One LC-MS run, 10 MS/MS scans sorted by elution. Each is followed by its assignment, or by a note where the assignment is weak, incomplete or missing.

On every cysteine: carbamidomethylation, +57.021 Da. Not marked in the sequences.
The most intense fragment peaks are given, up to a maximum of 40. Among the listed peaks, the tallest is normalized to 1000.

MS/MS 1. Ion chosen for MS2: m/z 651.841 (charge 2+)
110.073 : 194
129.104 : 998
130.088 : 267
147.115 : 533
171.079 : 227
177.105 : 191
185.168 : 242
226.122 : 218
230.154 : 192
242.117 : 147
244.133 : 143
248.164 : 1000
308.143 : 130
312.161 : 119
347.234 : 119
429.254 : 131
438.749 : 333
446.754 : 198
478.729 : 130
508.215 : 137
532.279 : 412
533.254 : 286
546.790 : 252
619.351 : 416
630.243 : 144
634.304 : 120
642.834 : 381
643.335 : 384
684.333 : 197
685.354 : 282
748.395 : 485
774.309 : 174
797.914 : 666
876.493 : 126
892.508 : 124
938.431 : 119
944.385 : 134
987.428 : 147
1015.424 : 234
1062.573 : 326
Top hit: (-18.01)-EVTDKEGNTVTK
Match confidence: likely, 70%
Alternative assignments: another sequence or form, long shot, 30%
Marked peaks:
m/z 129.104: y1-18
m/z 130.088: y1-17
m/z 147.115: y1
m/z 230.154: y2-18
m/z 244.133: internal-DK
m/z 248.164: y2
m/z 312.161: b3
m/z 347.234: y3
m/z 438.749: y8(2+)
m/z 478.729: b9(2+)
m/z 546.790: y10(2+)
m/z 619.351: y6
m/z 642.834: precursor-18(2+)
m/z 643.335: precursor-18(2+)+i
m/z 684.333: b6
m/z 748.395: y7
m/z 876.493: y8
m/z 938.431: b9-18

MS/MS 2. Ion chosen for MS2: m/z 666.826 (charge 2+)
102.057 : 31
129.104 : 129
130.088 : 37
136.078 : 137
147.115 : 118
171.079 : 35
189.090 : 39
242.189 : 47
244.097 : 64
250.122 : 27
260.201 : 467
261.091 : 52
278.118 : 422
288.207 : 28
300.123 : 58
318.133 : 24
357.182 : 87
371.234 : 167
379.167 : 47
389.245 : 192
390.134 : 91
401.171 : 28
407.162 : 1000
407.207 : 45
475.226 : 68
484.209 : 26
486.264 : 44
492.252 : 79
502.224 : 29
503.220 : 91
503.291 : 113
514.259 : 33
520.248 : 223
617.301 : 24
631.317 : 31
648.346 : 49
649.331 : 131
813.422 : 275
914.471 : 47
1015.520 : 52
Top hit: TSETTPVN(+0.98)ETPR
Match confidence: likely, 70%
Alternative assignments: another sequence or form, long shot, 30%
Marked peaks:
m/z 102.057: immonium E
m/z 171.079: b2-18
m/z 189.090: b2
m/z 300.123: b3-18
m/z 318.133: b3
m/z 401.171: b4-18
m/z 502.224: b5-18
m/z 617.301: y5
m/z 813.422: y7
m/z 914.471: y8
m/z 1015.520: y9

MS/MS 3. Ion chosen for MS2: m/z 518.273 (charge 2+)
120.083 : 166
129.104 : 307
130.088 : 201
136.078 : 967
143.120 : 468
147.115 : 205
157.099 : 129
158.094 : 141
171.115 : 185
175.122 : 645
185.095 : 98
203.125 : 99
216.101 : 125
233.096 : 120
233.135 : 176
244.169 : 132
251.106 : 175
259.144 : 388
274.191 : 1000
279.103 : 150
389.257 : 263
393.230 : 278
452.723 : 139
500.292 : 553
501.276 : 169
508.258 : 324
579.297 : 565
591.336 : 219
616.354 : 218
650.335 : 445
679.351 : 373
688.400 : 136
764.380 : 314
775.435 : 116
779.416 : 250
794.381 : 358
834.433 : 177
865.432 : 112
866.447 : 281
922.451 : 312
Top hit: LGTNAADFAR
Match confidence: near certain, 99%
Monoisotopic mass: 1034.5145 Da
Share of listed intensity explained: 37%
Bonds covered: 8 of 9
Marked peaks:
m/z 120.083: immonium F
m/z 143.120: a2
m/z 158.094: y1-17
m/z 171.115: b2
m/z 175.122: y1
m/z 244.169: a3
m/z 393.230: y3
m/z 452.723: y9-18(2+)
m/z 508.258: y4
m/z 579.297: y5
m/z 650.335: y6
m/z 764.380: y7
m/z 865.432: y8
m/z 922.451: y9

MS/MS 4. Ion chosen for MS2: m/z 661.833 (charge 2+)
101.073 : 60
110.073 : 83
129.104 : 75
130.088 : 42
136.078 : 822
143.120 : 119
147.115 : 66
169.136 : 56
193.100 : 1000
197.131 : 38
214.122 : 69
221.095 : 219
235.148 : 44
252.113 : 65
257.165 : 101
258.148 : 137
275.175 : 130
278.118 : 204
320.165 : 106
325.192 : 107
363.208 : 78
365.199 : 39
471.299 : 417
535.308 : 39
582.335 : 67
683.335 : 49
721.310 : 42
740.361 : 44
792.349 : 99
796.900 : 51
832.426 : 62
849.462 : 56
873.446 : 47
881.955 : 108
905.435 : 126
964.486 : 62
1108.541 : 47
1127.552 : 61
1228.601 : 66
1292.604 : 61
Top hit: not identified

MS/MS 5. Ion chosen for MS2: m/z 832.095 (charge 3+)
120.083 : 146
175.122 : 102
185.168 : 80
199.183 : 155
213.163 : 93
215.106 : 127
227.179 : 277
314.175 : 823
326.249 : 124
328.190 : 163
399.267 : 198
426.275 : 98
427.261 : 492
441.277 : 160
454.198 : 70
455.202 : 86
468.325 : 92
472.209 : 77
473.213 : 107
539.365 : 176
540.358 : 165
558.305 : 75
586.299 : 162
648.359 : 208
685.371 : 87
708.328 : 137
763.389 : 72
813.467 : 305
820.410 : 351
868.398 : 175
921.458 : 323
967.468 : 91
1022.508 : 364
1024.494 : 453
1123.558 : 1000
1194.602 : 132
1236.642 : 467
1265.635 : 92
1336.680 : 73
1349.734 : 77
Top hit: unassigned

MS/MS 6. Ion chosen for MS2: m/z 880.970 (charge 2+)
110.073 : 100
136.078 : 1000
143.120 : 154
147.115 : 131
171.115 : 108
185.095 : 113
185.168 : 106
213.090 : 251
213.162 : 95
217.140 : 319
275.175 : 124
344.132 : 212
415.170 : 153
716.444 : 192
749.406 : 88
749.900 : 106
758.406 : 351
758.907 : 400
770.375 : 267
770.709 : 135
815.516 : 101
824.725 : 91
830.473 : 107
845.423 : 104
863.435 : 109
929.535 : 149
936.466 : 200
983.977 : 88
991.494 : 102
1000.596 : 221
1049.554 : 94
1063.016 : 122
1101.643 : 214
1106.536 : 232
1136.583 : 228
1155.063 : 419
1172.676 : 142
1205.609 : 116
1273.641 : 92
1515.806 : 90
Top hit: no confident match

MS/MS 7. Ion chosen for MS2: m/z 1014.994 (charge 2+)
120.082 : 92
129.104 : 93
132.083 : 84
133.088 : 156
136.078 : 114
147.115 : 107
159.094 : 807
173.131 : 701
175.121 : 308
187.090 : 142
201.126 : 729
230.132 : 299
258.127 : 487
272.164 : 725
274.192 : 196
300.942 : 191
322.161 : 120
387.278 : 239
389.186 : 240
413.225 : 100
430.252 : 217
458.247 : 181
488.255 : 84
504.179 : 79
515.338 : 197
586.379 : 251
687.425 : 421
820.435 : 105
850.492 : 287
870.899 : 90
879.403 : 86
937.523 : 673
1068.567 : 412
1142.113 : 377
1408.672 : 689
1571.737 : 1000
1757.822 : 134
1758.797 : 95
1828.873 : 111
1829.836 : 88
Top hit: TVAWYD(-18.01)NEMSYTAQLVR
Match confidence: toss-up, 60%
Alternative assignments: TVAWYDNE(-18.01)MSYTAQLVR, long shot, 30%
These differ only in where the modification sits.
Marked peaks for the leading candidate:
m/z 136.078: immonium Y
m/z 159.094: immonium W
m/z 173.131: a2
m/z 175.121: y1
m/z 201.126: b2
m/z 230.132: internal-AW-28
m/z 258.127: internal-AW
m/z 272.164: b3
m/z 274.192: y2
m/z 387.278: y3
m/z 430.252: a4
m/z 458.247: b4
m/z 504.179: internal-YD(-18.01)NE
m/z 515.338: y4
m/z 586.379: y5
m/z 687.425: y6
m/z 850.492: y7
m/z 870.899: y14-17(2+)
m/z 937.523: y8
m/z 1068.567: y9
m/z 1408.672: y12
m/z 1571.737: y13
m/z 1757.822: y14
m/z 1828.873: y15

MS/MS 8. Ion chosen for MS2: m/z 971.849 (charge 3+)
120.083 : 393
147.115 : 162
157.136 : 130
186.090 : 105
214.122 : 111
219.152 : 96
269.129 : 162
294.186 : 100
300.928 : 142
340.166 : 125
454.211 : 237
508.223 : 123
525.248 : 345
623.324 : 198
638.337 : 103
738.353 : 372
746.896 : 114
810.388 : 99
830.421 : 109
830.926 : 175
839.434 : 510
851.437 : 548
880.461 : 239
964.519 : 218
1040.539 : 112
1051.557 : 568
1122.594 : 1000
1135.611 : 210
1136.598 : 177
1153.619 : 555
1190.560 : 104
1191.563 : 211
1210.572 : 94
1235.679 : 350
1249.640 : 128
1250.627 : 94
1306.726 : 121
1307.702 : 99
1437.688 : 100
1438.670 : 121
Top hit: VNNTLIM(+15.99)HTLPGNANAIASLIDNSQFK selected as M+1
Match confidence: very likely, 90%
Monoisotopic mass: 2911.4862 Da
Share of listed intensity explained: 82%
Bonds covered: 15 of 26
Marked peaks:
m/z 120.083: immonium F
m/z 147.115: y1
m/z 186.090: internal-NA
m/z 214.122: b2
m/z 269.129: internal-PGN
m/z 294.186: y2
m/z 340.166: internal-PGNA
m/z 454.211: internal-PGNAN
m/z 525.248: internal-PGNANA
m/z 623.324: y5
m/z 738.353: y6
m/z 746.896: b14(2+)
m/z 830.926: b16-17(2+)
m/z 839.434: b16(2+)
m/z 851.437: y7
m/z 880.461: y17(2+)
m/z 964.519: y8
m/z 1040.539: b9
m/z 1051.557: y9
m/z 1122.594: y10
m/z 1135.611: b10-18
m/z 1136.598: b10-17
m/z 1153.619: b10
m/z 1235.679: y11
m/z 1306.726: y12
m/z 1307.702: b12

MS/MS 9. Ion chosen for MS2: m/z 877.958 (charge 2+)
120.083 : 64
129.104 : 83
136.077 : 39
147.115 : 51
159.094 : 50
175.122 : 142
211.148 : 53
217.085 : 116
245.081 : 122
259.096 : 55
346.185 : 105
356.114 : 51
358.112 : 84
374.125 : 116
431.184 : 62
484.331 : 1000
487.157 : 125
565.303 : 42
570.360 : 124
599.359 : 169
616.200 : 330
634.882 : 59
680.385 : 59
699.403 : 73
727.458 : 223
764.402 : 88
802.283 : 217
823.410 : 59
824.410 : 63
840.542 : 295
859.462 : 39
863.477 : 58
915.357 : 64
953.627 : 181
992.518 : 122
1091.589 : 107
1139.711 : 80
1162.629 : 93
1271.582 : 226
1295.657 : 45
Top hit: (-18.01)-EMDEEWLLKDPIVR
Match confidence: likely, 75%
Alternative assignments: another sequence or form, long shot, 25%
Marked peaks:
m/z 159.094: immonium W
m/z 175.122: y1
m/z 211.148: internal-PI
m/z 217.085: internal-DE-28
m/z 245.081: internal-DE
m/z 259.096: internal-EE
m/z 356.114: internal-DEE-18
m/z 358.112: b3
m/z 374.125: internal-DEE
m/z 484.331: y4
m/z 487.157: b4
m/z 570.360: y9(2+)
m/z 599.359: y5
m/z 616.200: b5
m/z 634.882: y10(2+)
m/z 699.403: y11(2+)
m/z 727.458: y6
m/z 802.283: b6
m/z 840.542: y7
m/z 953.627: y8
m/z 1139.711: y9
m/z 1271.582: b10

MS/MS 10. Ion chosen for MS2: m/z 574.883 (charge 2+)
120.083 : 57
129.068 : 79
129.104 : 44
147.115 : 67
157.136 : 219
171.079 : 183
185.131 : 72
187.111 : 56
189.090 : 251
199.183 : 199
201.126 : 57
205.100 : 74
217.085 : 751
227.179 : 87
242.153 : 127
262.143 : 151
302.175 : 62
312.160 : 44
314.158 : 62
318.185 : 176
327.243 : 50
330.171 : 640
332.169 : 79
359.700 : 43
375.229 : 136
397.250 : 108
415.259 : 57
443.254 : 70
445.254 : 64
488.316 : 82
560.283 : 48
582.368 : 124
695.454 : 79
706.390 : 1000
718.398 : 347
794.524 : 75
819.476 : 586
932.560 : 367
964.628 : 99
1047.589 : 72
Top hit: AIGLVLPS(-18.01)LVGK
Match confidence: long shot, 35%
Alternative assignments: another sequence or form, likely, 65%
Marked peaks:
m/z 129.104: y1-18
m/z 147.115: y1
m/z 157.136: a2
m/z 185.131: b2
m/z 187.111: y2-17
m/z 242.153: b3
m/z 582.368: y6
m/z 695.454: y7
m/z 794.524: y8
m/z 964.628: y10

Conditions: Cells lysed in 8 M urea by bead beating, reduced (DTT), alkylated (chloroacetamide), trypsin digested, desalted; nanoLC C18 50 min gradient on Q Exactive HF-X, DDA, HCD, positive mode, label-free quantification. Sample conditions: material: bacterial cells; medium: meat simulation medium; time: exponential growth phase. The protein sample was treated with trypsin for digestion. Spectra from Q Exactive HF-X, fragmentation method HCD.